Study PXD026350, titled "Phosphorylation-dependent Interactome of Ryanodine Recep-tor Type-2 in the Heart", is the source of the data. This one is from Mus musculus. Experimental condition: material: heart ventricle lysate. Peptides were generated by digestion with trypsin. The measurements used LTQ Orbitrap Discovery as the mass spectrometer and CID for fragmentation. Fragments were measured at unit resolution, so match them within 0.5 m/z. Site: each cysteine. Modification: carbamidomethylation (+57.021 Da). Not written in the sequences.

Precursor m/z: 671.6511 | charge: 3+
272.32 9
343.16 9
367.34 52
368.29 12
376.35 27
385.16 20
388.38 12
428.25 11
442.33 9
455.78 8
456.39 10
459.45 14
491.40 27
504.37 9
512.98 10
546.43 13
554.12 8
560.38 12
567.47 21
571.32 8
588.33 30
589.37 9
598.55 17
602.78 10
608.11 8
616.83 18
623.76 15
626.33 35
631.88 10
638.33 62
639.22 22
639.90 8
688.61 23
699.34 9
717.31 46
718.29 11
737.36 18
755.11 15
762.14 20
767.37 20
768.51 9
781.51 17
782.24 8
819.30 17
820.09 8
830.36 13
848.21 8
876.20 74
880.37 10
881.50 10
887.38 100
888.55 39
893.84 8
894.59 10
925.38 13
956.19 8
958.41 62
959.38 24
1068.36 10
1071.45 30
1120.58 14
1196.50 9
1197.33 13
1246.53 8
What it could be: not identified